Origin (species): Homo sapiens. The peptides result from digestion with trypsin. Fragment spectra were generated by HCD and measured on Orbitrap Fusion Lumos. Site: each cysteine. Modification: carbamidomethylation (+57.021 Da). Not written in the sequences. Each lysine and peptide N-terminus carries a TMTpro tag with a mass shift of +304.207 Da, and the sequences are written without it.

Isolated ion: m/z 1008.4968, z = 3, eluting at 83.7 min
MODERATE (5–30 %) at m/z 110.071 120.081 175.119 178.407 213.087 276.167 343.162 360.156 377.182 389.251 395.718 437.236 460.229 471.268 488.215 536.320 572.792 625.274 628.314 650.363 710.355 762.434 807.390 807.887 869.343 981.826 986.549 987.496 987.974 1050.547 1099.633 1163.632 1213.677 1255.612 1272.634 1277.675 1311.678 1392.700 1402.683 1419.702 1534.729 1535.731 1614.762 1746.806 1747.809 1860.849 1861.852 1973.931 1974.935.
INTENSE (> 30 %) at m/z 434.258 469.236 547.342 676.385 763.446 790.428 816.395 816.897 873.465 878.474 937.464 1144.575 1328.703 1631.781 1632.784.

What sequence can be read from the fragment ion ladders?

The 3+ precursor ion, m/z 1008.4968, has neutral mass 3022.469 Da.

Here is the y series, read from the C-terminus and starting from water plus a proton (19.018):
y1 175.119: +156.101 = R
y2 276.167: +101.048 = T
y3 389.251: +113.084 = L/I
y4 536.320: +147.069 = F
y5 650.363: +114.043 = N
y6 763.446: +113.083 = L/I
y7 878.474: +115.028 = D
y9 1144.575: +266.101 = a gap, perhaps E + H
y10 1272.634: +128.059 = Q
y11 1419.702: +147.068 = F
y12 1534.729: +115.027 = D
y13 1631.781: +97.052 = P
y14 1746.806: +115.025 = D
y15 1860.849: +114.043 = N
y16 1973.931: +113.082 = L/I
From the final y ion to the full peptide (MH+): 1049.54 = a gap that this step does not resolve

b ladder as read from the N-terminus, with a proton (1.007) as the base:
b1 434.258: +433.251 = E with the terminal +304.21
b2 547.342: +113.084 = L/I
b3 676.385: +129.043 = E
b4 790.428: +114.043 = N
b5 937.464: +147.036 = M(+15.99)
b6 1050.547: +113.083 = L/I
b7 1163.632: +113.085 = L/I
b8 1277.675: +114.043 = N
b9 1392.700: +115.025 = D

The steps fix ELENM[+15.9949]LLNDPDFQ[266.101 Da]DLNFLTR, where a mass stands for residues that they leave open. L = Leu or Ile.

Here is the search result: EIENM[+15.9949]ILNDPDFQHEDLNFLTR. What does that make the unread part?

- HE: calculated 266.102, observed 266.101
Peptide mass: 3022.467 Da (calculated).

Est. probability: 0.99
Explained peaks: 110.071 imm H, 120.081 imm F, 175.119 y1, 213.087 internal DP, 276.167 y2, 343.162 internal LND, 360.156 internal PDF, 389.251 y3, 434.258 b1, 488.215 internal PDFQ, 536.320 y4, 547.342 b2, 572.792 y9²⁺, 625.274 internal PDFQH, 628.314 y10-NH3²⁺, 650.363 y5, 676.385 b3, 710.355 y11²⁺, 762.434 a4, 763.446 y6, 790.428 b4, 807.390 y13-H2O²⁺, 807.887 y13-NH3²⁺, 816.395 y13²⁺, 816.897 y13²⁺ 13C, 873.465 b5-CH4SO, 878.474 y7, 937.464 b5, 986.549 b6-CH4SO, 1050.547 b6, 1099.633 b7-CH4SO, 1144.575 y9, 1163.632 b7, 1213.677 b8-CH4SO, 1255.612 y10-NH3, 1272.634 y10, 1277.675 b8, 1328.703 b9-CH4SO, 1392.700 b9, 1402.683 y11-NH3, 1419.702 y11, 1534.729 y12, 1535.731 y12 13C, 1614.762 y13-NH3, 1631.781 y13, 1632.784 y13 13C, 1746.806 y14, 1747.809 y14 13C, 1860.849 y15, 1861.852 y15 13C, 1973.931 y16, 1974.935 y16 13C